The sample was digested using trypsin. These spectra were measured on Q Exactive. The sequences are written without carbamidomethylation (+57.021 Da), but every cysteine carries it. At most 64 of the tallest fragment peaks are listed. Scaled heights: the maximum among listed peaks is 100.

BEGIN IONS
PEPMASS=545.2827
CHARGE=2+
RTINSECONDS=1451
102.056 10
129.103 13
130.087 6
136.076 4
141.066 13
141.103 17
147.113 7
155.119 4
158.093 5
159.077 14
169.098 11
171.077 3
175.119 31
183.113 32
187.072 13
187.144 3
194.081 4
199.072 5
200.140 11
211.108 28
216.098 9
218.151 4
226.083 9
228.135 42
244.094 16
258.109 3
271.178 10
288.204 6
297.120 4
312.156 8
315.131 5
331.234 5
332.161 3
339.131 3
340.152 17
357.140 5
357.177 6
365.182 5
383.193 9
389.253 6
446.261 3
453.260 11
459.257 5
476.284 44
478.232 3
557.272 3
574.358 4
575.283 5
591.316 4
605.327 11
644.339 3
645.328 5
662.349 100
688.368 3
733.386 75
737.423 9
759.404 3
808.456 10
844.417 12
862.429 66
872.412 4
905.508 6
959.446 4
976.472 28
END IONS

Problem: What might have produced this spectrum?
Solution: LNEAGESTIR
Confidence in the match: very strong, 99%

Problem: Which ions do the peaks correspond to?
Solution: 662.349 is y6 | 733.386 is y7 | 862.429 is y8 | 476.284 is y4 | 228.135 is b2 | 175.119 is y1 | 976.472 is y9 | 211.108 is b2-17 | 340.152 is b3-17 | 244.094 is NE internal | 159.077 is GE-28 internal | 187.072 is GE internal | 844.417 is y8-18 | 200.140 is a2 | 605.327 is y5 | 102.056 is imm. E | 271.178 is y2-17 | 216.098 is NE-28 internal | 226.083 is NE-18 internal | 357.177 is b3 | 389.253 is y3 | 288.204 is y2 | 645.328 is y6-17 | 315.131 is NEA internal | 459.257 is y4-17 | 158.093 is y1-17 | 959.446 is y9-17 | 297.120 is NEA-18 internal | 644.339 is y6-18 | 258.109 is EAG internal

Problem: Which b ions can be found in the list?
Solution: b2 and b3.